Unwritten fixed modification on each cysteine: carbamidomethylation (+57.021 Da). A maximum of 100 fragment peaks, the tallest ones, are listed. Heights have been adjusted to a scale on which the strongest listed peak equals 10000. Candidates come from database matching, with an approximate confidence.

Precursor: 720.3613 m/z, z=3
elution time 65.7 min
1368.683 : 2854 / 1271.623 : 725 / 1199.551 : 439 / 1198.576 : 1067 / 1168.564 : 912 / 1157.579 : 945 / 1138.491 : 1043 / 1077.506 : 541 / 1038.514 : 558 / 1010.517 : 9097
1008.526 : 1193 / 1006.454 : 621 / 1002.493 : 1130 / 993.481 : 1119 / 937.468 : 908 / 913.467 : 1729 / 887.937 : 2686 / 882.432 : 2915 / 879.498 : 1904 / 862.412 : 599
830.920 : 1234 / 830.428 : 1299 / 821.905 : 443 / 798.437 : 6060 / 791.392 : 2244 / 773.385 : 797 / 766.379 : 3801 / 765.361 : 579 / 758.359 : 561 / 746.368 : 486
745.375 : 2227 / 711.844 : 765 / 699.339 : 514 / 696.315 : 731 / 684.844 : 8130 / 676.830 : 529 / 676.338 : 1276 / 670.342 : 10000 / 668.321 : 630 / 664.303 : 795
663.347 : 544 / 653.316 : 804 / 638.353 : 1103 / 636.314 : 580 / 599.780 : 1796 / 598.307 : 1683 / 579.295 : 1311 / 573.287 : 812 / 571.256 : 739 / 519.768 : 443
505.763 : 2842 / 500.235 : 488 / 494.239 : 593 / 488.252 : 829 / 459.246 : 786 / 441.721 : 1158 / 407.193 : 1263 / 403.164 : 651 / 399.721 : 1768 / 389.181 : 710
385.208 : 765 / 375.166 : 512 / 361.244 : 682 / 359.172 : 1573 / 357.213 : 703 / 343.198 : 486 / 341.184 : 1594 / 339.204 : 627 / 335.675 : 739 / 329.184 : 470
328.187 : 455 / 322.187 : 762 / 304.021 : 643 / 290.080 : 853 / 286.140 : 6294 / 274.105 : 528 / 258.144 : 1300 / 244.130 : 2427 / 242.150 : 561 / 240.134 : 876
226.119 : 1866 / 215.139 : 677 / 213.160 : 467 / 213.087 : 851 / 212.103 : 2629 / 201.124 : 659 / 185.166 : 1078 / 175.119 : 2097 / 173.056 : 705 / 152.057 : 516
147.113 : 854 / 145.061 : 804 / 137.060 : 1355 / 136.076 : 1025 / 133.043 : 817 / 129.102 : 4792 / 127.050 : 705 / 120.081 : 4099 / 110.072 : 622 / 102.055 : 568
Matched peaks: 175.119 = y1, 322.187 = y2, 459.246 = y3, 573.287 = y4, 670.342 = y5, 335.675 = y5^2, 798.437 = y6, 399.721 = y6^2, 913.467 = y7, 1010.517 = y8, 505.763 = y8^2, 1157.579 = y9, 579.295 = y9^2, 1271.623 = y10, 636.314 = y10^2, 1368.683 = y11, 684.844 = y11^2, 766.379 = y12^2, 830.428 = y13^2, 887.937 = y14^2, 937.468 = y15^2, 173.056 = b2, 286.140 = b3, 385.208 = b4, 500.235 = b5, 791.392 = b7, 1002.493 = b9, 745.375 = b13^2, 653.316 = y5-NH3, 993.481 = y8-NH3, 676.338 = y11-NH3^2, 821.905 = y13-NH3^2, 773.385 = b7-H2O, 145.061 = a2, 258.144 = a3, 357.213 = a4, 185.166 = internal-LV-CO, 212.103 = internal-PN, 213.087 = internal-PD, 213.160 = internal-LV, 244.130 = internal-DK, 328.187 = internal-DLV, 341.184 = internal-PDK, 343.198 = internal-VDK, 359.172 = internal-PNF, 375.166 = internal-YPN, 407.193 = internal-DKY, 488.252 = internal-FPDK, 110.072 = immonium H, 120.081 = immonium F, 136.076 = immonium Y
Candidate: GDLVDKYPNFPDKPNHFR
How sure: near certain
Monoisotopic mass: 2158.0596 Da
Intensity explained: 69%
Cleavages seen: 16 of 17
Observed mass: 2158.062 Da
Order taken from the database: G1-D2
Likely also present: SGECELQNYTLK, 2+, precursor 721.34. Ions: 147.113 = y1, 274.105 = b3, 361.244 = y3, 638.353 = y5, 879.498 = y7, 1168.564 = y9

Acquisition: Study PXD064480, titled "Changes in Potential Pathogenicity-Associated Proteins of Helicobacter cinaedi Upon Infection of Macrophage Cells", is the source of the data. The sample derives from Helicobacter cinaedi CCUG 18818 = ATCC BAA-847. The proteins had been digested by trypsin. What were the spectra measured on? Q Exactive HF.